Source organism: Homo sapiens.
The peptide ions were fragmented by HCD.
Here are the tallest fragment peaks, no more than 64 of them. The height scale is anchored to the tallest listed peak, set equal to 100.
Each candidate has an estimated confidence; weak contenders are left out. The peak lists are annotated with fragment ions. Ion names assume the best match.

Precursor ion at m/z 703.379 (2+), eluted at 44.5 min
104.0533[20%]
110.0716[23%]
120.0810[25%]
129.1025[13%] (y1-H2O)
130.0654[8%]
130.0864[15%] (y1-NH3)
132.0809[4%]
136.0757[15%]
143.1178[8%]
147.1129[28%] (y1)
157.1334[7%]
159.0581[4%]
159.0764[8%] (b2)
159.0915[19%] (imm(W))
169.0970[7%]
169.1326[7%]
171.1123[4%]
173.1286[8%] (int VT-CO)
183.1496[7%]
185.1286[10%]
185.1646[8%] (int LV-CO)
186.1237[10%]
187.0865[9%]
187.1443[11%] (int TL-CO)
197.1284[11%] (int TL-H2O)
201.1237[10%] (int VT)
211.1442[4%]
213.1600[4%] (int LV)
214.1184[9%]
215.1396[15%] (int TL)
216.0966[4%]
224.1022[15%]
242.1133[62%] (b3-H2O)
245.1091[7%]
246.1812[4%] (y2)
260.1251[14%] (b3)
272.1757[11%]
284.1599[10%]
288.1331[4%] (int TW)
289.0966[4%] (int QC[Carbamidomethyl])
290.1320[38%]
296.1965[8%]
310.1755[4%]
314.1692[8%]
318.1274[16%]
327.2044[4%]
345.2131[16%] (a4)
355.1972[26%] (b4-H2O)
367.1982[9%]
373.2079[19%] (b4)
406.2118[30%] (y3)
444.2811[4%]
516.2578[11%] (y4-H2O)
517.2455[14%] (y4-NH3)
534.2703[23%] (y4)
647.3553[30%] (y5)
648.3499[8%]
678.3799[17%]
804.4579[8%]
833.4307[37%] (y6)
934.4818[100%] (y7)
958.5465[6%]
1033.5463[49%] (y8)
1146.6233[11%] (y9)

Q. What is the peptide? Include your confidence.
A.
#1 ASTLVTWLQC[Carbamidomethyl]VK: 99%

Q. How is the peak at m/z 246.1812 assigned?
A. The identity of the m/z 246.1812 peak is y2: the last 2 residues (VK), charge 1+.